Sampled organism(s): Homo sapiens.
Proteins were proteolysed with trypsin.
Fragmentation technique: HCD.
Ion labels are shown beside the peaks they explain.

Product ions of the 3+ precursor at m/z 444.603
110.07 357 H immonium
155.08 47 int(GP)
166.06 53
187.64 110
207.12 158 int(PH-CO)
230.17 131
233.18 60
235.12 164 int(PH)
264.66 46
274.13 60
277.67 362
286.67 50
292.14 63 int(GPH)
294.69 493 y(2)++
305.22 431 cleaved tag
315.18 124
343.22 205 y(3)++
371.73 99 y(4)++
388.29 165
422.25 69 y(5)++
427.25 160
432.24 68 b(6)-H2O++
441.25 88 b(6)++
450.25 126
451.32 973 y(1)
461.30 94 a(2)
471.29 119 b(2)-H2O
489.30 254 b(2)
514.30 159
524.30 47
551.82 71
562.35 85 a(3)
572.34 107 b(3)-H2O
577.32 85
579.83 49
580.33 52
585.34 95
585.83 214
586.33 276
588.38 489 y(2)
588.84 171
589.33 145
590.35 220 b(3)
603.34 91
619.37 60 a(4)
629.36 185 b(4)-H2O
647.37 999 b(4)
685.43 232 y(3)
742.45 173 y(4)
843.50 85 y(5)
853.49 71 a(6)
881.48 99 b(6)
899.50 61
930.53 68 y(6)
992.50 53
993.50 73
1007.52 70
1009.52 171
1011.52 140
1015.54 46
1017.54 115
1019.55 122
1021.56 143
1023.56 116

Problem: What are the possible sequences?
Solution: [+304.2071]-PSTGPHK[+304.2071]
Confidence: 99%